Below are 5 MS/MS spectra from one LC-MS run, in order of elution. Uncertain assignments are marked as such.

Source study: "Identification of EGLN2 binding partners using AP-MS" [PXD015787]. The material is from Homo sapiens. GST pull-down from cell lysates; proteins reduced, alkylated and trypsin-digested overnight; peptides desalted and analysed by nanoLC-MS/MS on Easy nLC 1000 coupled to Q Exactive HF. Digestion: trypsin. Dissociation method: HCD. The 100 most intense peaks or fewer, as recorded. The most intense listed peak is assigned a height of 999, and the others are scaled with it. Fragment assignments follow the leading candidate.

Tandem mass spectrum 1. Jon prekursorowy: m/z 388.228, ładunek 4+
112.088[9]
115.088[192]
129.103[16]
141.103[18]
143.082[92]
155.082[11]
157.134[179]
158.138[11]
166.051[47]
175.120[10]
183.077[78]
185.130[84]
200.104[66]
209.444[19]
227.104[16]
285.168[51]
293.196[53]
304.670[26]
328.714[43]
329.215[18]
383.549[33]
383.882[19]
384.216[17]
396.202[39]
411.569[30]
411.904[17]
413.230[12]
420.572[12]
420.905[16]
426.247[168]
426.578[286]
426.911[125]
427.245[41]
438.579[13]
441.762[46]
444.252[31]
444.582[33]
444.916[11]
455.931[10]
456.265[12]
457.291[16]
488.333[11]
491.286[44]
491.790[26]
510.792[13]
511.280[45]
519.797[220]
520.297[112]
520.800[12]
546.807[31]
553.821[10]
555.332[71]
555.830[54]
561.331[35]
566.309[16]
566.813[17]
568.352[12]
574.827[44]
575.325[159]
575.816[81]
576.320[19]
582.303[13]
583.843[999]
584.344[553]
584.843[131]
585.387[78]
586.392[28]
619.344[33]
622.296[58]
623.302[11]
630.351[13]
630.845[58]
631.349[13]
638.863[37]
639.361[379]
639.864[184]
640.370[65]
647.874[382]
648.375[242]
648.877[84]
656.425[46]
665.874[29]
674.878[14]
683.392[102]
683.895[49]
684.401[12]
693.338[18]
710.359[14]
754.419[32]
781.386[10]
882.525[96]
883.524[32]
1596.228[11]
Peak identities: y10++ at 583.84; y10++ 13C at 584.34; y11++ at 647.87; y11-NH3++ at 639.36; y11++ 13C at 648.38; int. AA-CO at 115.09; y11-NH3++ 13C at 639.86; a2 at 157.13; y10-NH3++ at 575.33; y10++ 13C2 at 584.84; y12++ at 683.39; y7 at 882.53; int. AA at 143.08; y11++ 13C2 at 648.88; b2 at 185.13; y4 at 585.39; y9++ at 555.33; int. AQ at 200.10; y11-NH3++ 13C2 at 640.37; y9++ 13C at 555.83; y4++ at 293.20; int. GAR at 285.17; y12++ 13C at 683.90; y5 at 656.43; y7++ at 441.76; y5++ at 328.71; y11-H2O++ at 638.86; y7 13C at 883.52; y4 13C at 586.39; y5++ 13C at 329.22; y1-H2O at 129.10; int. PE at 227.10; y12-NH3++ at 674.88; int. QGAR at 413.23; y4-NH3 at 568.35; y12+++ 13C at 456.27; y12++ 13C2 at 684.40; a2 13C at 158.14; y3 at 488.33; y12+++ at 455.93; imm. R-NH3 at 112.09
Sequences that fit:
  LAAQGARPEAPK[+57.0215]RK - 70%
  anything else - 30%

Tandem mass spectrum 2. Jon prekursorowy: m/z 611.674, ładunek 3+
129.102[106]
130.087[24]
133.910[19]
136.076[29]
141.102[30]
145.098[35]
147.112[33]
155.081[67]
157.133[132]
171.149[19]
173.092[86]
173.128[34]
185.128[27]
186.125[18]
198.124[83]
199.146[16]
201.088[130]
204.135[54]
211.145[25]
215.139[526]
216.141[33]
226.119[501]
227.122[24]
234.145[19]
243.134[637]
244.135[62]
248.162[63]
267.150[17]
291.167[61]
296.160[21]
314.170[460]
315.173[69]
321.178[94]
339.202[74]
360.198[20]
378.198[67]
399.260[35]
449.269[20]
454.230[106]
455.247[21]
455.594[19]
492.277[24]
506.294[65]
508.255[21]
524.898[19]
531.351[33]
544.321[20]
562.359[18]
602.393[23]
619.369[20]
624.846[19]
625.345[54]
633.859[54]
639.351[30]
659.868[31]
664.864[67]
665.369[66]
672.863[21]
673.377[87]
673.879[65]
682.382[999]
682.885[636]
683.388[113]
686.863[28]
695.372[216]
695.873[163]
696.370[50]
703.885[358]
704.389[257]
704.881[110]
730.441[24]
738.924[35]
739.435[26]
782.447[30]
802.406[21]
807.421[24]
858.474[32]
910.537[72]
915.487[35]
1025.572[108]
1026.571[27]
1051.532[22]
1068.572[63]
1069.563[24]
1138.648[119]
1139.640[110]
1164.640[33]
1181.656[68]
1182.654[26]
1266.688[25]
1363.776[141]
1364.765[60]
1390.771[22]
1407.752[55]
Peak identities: b2 at 243.13; a2 at 215.14; b3 at 314.17; y11++ at 703.89; y11++ 13C at 704.39; y11-NH3++ at 695.37; y11-NH3++ 13C at 695.87; y1-H2O at 129.10; int. PQID at 454.23; y3 at 321.18; int. IPQ at 339.20; b3 13C at 315.17; y9 at 1181.66; b5-H2O at 506.29; y8 at 1068.57; b2 13C at 244.14; y11-NH3++ 13C2 at 696.37; a2 13C at 216.14; y1 at 147.11; imm. Y at 136.08; y9 13C at 1182.65; y1-NH3 at 130.09; y8-NH3 at 1051.53; b3-H2O at 296.16; y4 at 449.27; y2 at 234.15; y5 at 562.36
Sequences that fit:
  IEAIPQIDK[+100.0160]YLKSSK - 85%
  anything else - 15%
Source protein: Glutathione S-transferase class-mu 26 kDa isozyme (P08515) | Protein's organism: Schistosoma japonicum

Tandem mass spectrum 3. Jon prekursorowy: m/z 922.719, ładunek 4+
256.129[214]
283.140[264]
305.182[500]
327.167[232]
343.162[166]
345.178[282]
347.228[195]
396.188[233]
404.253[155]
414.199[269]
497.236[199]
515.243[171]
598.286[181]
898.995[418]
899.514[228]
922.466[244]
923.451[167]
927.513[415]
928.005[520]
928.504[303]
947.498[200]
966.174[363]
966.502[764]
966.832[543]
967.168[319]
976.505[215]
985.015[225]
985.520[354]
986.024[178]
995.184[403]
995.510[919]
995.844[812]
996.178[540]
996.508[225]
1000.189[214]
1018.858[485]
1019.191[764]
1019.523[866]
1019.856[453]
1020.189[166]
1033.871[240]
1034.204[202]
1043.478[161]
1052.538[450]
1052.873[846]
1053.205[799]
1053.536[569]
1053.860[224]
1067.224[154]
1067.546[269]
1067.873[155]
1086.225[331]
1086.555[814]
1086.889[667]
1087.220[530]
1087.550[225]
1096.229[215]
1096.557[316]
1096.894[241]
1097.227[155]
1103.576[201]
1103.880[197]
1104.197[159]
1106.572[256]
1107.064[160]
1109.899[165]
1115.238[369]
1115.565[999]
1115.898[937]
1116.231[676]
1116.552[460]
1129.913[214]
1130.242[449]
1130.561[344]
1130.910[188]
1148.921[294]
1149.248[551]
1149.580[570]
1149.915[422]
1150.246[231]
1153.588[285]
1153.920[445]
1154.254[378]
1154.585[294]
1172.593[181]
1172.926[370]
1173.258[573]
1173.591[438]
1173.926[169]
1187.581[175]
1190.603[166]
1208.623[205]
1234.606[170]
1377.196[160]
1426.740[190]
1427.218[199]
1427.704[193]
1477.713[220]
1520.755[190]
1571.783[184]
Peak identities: y33+++ 13C at 1115.57; y33+++ 13C2 at 1115.90; y29+++ 13C at 995.51; y30+++ 13C2 at 1019.52; y31+++ 13C at 1052.87; y32+++ 13C at 1086.56; y29+++ 13C2 at 995.84; y31+++ 13C2 at 1053.21; y30+++ 13C at 1019.19; y28+++ 13C at 966.50; y33+++ 13C3 at 1116.23; y32+++ 13C2 at 1086.89; y35+++ 13C2 at 1173.26; y34+++ 13C2 at 1149.58; y31+++ 13C3 at 1053.54; y34+++ 13C at 1149.25; y28+++ 13C2 at 966.83; y29+++ 13C3 at 996.18; y32+++ 13C3 at 1087.22; y2 at 305.18; y30+++ at 1018.86; y30+++ 13C3 at 1019.86; y31+++ at 1052.54; y35+++ 13C3 at 1173.59; y34+++ 13C3 at 1149.92; y17++ at 899.00; y18++ at 927.51; y29+++ at 995.18; y35+++ 13C at 1172.93; y33+++ at 1115.24; y28+++ at 966.17; y10-H2O at 985.52; y32+++ at 1086.23; y28+++ 13C3 at 967.17; y34+++ at 1148.92; b4 at 345.18; b5-H2O at 414.20; b4-H2O at 327.17; y19++ at 985.02; b15 at 1477.71; int. ASP at 256.13; y35+++ at 1172.59; b6-H2O at 515.24; y3 at 404.25
Sequences that fit:
  ATATSTTASPLRDGFGGQDGGELRPLQSEGAAALVTK[+57.0215] - 15%
  ATATSTTASPLRDGFGGQDGGE[+57.0215]LRPLQSEGAAALVTK - 10%
  ATATSTTASPLRD[+57.0215]GFGGQDGGELRPLQSEGAAALVTK - 5%
  anything else - 70%
These differ only in where the modification sits.

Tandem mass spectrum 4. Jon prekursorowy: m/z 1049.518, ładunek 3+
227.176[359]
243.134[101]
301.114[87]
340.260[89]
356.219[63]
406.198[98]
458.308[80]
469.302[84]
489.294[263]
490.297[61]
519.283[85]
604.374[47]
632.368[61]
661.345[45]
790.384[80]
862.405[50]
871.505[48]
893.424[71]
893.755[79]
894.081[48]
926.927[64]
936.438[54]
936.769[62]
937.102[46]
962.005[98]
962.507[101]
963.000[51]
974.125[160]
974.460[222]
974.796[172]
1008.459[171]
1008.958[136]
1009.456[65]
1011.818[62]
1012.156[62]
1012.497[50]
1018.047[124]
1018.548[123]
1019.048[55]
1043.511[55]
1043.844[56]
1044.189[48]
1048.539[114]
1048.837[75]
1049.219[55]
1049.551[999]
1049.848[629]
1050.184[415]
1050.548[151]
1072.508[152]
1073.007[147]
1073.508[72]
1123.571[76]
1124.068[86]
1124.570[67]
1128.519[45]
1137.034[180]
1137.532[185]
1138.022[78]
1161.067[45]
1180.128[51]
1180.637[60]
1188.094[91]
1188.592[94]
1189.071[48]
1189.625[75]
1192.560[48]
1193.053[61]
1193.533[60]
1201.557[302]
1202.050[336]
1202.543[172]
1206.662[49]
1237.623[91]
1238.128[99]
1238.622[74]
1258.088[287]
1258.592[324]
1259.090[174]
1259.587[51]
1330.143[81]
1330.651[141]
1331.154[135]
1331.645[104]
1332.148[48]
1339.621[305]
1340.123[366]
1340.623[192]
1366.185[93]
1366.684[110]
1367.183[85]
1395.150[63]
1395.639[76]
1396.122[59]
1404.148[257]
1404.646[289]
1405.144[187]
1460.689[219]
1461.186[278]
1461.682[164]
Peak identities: y25++ 13C at 1366.68; y18++ 13C at 962.51; y23++ 13C at 1238.13; y18++ at 962.01; y22++ 13C at 1188.59; y25++ at 1366.19; y22++ at 1188.09; y23++ at 1237.62; b3 at 301.11; y21++ 13C at 1124.07; y25++ 13C2 at 1367.18; y4 at 458.31; y21++ at 1123.57; y23++ 13C2 at 1238.62; y21++ 13C2 at 1124.57; y18++ 13C2 at 963.00
Sequences that fit:
  GDQIAWVEGHEPGC[+57.0215]RSIGALMAHVDAVIR via the M+2 peak - 90%
Source protein: Prolyl hydroxylase EGLN2 (EGLN2, Q96KS0) | Protein's organism: Homo sapiens

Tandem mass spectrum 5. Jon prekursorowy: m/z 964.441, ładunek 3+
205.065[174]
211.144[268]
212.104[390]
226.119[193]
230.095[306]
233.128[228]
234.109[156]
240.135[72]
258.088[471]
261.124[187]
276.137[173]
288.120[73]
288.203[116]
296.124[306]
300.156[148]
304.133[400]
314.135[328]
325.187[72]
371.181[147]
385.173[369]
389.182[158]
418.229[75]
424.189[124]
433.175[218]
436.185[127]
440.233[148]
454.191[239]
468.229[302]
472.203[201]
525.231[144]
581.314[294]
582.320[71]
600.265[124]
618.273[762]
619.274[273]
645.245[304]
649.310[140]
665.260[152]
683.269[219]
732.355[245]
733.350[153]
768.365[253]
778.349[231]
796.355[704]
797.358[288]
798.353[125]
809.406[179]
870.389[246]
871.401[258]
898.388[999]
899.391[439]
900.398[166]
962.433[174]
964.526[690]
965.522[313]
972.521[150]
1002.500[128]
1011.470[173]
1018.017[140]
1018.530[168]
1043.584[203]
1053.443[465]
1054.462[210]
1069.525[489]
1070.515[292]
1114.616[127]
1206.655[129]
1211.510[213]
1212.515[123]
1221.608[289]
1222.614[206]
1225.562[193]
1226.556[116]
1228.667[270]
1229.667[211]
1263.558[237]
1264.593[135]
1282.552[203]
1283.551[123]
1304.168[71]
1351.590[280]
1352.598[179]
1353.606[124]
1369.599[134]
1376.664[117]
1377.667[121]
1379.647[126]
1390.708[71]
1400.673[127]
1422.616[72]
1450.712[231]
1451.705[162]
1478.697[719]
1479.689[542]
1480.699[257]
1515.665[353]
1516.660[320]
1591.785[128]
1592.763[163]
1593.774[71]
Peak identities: y7 at 618.27; b7 at 796.36; b9 at 1053.44; b3 at 304.13; int. PSEA at 385.17; y15 at 1515.67; int. PSE at 314.14; y15 13C at 1516.66; int. PSE-H2O at 296.12; int. PSYHC[+57.0215] at 645.25; int. LPC[+57.0215]P at 468.23; int. PC[+57.0215]PLL at 581.31; b7 13C at 797.36; b6-CH4SO at 619.27; a7 at 768.37; b7-CH4SO at 732.36; b7-H2O at 778.35; b6 at 683.27; b4 at 433.18; int. PSEAS at 472.20; b2 at 205.07; a3 at 276.14; y3 at 234.11; b6-H2O at 665.26; y7-H2O at 600.27; b12 13C at 1377.67; b12 at 1376.66; int. SEA at 288.12; b3-CH4SO at 240.14; int. PC[+57.0215]PLL 13C at 582.32
Sequences that fit:
  M[+15.9949]GVESYLPC[+57.0215]PLLPSYHC[+57.0215]PGVPSEASAG - 99%
Source protein: Prolyl hydroxylase EGLN2 (EGLN2, Q96KS0) | Protein's organism: Homo sapiens